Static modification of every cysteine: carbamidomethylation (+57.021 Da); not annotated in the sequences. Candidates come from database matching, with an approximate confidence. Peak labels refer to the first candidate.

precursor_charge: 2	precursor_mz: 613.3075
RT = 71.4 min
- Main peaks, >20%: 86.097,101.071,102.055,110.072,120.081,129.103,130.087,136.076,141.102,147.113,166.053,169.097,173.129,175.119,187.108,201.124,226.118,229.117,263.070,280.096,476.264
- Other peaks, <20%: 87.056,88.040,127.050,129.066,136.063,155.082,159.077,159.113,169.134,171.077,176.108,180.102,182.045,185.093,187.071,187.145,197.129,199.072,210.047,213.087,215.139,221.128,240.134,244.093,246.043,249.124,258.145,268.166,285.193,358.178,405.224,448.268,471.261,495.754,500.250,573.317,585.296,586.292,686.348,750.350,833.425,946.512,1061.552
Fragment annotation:
- 166.053: y1 +M[Oxidation]
- 280.096: y2 +N
- 750.350: y6
- 169.097: b2 +AP
- 268.166: b3 +V
- 476.264: b5 +AH
- 573.317: b6 +P
- 833.425: b8 +PY
- 946.512: b9 +I
- 102.055: y1-CH4SO
- 263.070: y2-NH3
- 686.348: y6-CH4SO
- 141.102: a2
- 448.268: a5
- 358.178: int(PPY)
- 405.224: int(PVAH)
- 471.261: int(PPYI)
- 86.097: immonium L/I
- 87.056: immonium N
- 110.072: immonium H
- 136.076: immonium Y
Top candidate: APVAHPPYINM[Oxidation]
Chance of being right: 98%
Mods: oxidation on M11 | Precursor error: +3.5 ppm | Bond coverage: 7 of 10 | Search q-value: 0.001 | Protein: Histone 24 (his-24, P10771) | Location: 34-44 | Peptide ends: one end was not made by the enzyme | Order taken from the database: A1-P2, A4-H5, P7-Y8

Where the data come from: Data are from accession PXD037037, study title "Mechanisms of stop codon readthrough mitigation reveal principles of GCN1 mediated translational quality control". The study's record names Caenorhabditis elegans and Homo sapiens. The protease used was trypsin. Instrument: Q Exactive HF (fragmentation by HCD).